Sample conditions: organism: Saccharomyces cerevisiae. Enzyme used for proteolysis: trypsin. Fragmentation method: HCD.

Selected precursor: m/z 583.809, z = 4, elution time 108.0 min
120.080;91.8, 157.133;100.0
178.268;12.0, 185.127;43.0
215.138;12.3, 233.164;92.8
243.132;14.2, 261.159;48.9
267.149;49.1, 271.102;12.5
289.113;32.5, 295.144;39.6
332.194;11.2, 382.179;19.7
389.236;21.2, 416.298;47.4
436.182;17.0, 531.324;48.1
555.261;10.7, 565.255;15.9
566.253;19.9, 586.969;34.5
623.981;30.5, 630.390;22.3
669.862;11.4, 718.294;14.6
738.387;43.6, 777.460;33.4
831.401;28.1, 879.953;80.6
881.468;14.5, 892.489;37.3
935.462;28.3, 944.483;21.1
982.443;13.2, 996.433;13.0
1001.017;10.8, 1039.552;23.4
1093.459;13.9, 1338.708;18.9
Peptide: ALFLEPWHADIFDFVDIRK, almost certain, 99%
Elemental formula: C113H162N26O28
Monoisotopic mass: 2331.2052 Da
Intensity explained: 72%
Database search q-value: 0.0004
Neutral mass: 2331.207 Da
Cleavage: one end was not made by the enzyme
Order taken from the database: A1-L2, P6-W7, A9-I11, I17-K19
Assigned peaks: 416.298 y3; 531.324 y4; 630.390 y5; 777.460 y6; 389.236 y6 2+; 892.489 y7; 1039.552 y8; 1338.708 y11; 669.862 y11 2+; 738.387 y12 2+; 879.953 y14 2+; 586.969 y14 3+; 944.483 y15 2+; 1001.017 y16 2+; 185.127 b2; 332.194 b3; 935.462 y15-H2O 2+; 157.133 a2; 215.138 internal LE-CO; 233.164 internal LF-CO; 243.132 internal LE; 261.159 internal LF; 120.080 imm(F)